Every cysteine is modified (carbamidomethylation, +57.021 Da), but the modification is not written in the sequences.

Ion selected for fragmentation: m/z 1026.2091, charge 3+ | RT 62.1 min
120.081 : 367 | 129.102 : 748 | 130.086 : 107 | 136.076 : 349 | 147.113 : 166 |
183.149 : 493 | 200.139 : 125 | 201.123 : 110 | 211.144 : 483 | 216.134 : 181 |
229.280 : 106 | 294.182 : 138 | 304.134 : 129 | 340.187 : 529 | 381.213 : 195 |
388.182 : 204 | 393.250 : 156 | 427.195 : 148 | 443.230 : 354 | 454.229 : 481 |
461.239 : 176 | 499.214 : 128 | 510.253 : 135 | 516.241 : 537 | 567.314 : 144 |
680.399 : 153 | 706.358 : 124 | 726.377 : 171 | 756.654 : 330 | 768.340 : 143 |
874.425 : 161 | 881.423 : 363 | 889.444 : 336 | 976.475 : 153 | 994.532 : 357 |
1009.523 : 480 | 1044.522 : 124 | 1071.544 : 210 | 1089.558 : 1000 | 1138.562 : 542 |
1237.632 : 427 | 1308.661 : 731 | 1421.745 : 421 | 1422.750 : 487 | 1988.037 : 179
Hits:
1. SKGDQPLYSIPIENILAVEKLEEESFK	99%
Organism: Homo sapiens; Precursor neutral mass: 3075.605 Da
Fragment matches: immonium F (120.081), y1-H2O (129.102), y1-NH3 (130.086), immonium Y (136.076), y1 (147.113), internal PL-CO (183.149), internal SI (201.123), internal PL (211.144), b2 (216.134), y2 (294.182), internal PIE (340.187), y3 (381.213), b4 (388.182), internal DQPL (454.229), internal PLYS (461.239), b5-NH3 (499.214), y4 (510.253), b5 (516.241), internal PIENI (567.314), internal PIENIL (680.399), b13-NH3++ (706.358), b7 (726.377), y6 (768.340), y7 (881.423), b8 (889.444), b9 (976.475), y17++ (994.532), y8 (1009.523), b10-H2O (1071.544), b10 (1089.558), y9 (1138.562), y10 (1237.632), y11 (1308.661), y12 (1421.745), y12 isotope (1422.750)

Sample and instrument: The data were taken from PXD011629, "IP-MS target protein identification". Experimental condition: material: SDS-PAGE gel band of immunoprecipitate; treatment: immunoprecipitation with monoclonal antibody; extract: antibody pull-down, in-gel digest. Peptides were generated by digestion with trypsin. The technique used to fragment the peptides was HCD.